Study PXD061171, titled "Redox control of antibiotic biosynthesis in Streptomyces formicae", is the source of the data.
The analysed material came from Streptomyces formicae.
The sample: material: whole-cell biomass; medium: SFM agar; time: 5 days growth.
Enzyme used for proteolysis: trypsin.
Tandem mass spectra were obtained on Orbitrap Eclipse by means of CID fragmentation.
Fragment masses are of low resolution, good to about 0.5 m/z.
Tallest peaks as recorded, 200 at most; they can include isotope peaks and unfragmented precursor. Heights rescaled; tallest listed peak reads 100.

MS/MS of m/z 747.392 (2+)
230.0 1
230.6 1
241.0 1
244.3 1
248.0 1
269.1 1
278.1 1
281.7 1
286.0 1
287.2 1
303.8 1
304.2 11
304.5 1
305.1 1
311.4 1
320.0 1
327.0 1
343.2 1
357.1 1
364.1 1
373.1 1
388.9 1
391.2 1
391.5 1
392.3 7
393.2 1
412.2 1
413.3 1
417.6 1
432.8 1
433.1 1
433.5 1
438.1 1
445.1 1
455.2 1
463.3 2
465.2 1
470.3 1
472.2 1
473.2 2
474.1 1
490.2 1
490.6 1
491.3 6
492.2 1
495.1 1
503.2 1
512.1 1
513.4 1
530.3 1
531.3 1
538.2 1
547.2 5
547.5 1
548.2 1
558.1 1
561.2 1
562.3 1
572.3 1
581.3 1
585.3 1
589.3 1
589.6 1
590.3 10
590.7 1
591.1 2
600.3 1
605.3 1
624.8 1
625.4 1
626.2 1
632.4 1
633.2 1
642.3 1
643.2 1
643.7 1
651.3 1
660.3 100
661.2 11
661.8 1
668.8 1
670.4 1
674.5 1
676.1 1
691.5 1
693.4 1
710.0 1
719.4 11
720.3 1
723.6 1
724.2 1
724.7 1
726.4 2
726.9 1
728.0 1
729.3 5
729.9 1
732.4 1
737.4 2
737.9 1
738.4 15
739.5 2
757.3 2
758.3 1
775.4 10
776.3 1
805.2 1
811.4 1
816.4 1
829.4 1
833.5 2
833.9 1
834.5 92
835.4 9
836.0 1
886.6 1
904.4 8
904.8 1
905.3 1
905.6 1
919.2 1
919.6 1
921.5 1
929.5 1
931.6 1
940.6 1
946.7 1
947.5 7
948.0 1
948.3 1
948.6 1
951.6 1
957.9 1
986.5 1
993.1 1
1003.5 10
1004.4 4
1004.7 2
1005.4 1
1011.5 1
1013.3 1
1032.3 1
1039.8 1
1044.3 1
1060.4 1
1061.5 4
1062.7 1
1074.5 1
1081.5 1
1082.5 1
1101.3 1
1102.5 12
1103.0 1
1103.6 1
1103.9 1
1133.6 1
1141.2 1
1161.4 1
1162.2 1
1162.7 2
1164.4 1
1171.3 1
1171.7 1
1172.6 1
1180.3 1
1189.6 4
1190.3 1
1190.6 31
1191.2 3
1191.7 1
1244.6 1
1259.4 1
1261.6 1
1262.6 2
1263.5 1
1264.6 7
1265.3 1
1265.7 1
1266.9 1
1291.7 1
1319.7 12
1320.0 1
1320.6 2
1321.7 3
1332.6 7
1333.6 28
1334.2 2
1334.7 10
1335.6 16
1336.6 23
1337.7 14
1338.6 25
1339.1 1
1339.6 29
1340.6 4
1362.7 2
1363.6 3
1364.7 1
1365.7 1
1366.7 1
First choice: (+304.21)-SVVEDLGGEER
Probability: 0.99
PTMs: a TMTpro tag on the N-terminus
Chemical formula: C56[13C]7H105N15[15N]2O24
Bond coverage: 9 of 10
Organism: Streptomyces formicae
Order taken from the database: none
Labelled peaks: y2 (304.2), y5 (547.2), y6 (660.3), y7 (775.4), y8 (904.4), y9 (1003.5), y10 (1102.5), b1 (392.3), b2 (491.3), b3 (590.3), b4 (719.4), b5 (834.5), b6 (947.5), b8 (1061.5), b9 (1190.6), b10 (1319.7), a9 (1162.7), precursor-H2O^2 (738.4), b1 isotope (393.2), b2 isotope (492.2), y6 isotope (661.2), b4 isotope (720.3), y7 isotope (776.3), b5 isotope (835.4)